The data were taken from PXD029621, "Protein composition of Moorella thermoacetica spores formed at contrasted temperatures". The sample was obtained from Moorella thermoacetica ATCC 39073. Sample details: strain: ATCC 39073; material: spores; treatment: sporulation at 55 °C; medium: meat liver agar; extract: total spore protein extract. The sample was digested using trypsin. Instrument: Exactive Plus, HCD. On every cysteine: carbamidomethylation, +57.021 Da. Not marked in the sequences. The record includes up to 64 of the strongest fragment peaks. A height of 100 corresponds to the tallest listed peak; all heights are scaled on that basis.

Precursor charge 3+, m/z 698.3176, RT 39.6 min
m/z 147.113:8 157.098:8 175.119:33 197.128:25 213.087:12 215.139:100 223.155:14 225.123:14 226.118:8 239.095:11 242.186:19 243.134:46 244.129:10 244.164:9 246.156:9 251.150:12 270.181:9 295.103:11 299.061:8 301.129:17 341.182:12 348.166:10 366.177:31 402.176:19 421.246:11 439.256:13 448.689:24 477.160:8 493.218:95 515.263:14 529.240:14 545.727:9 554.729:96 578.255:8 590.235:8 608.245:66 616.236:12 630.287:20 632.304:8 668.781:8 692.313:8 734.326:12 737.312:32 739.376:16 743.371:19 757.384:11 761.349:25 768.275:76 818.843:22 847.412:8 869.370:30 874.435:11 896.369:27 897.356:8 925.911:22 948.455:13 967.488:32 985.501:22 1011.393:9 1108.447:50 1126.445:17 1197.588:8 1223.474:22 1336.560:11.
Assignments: y1 +R at 175.119 | y4 +GCT at 493.218 | y5 +N[+0.9840] at 608.245 | y6 +C at 768.275 | y7 +K at 896.369 | y7^2 at 448.689 | y8 +D at 1011.393 | y9 +P at 1108.447 | y9^2 at 554.729 | y10 +D at 1223.474 | y11 +I at 1336.560 | y11^2 at 668.781 | y12^2 +H at 737.312 | y13^2 +Y at 818.843 | y14^2 +T at 869.370 | y15^2 +L at 925.911 | b2 +EL at 243.134 | b6 at 757.384 | b8 +ID at 985.501 | y5-18 at 590.235 | y9-18^2 at 545.727 | b2-18 at 225.123 | b4-18 at 439.256 | b6-18 at 739.376 | b8-18 at 967.488 | a2 at 215.139 | prec-18^3 at 692.313 | int DP at 213.087 | int HI-28 at 223.155 | int DK at 244.129 | int HI at 251.150 | int YH at 301.129 | int PDK at 341.182 | int HID at 366.177 | int TYH at 402.176 | int LTYH at 515.263 | int YHID at 529.240 | int PDKCN[+0.9840] at 616.236
Top candidate: ELLTYHIDPDKCN[+0.9840]GCTR [confident, 99%]
PTMs: deamidation on N13
Elemental formula: C87H137N25O31S2
Precursor mass error: -2.1 ppm
Explained intensity: 77%
Cleavages seen: 13 of 16
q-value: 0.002
Order not shown by the fragments: E1-L2, G14-T16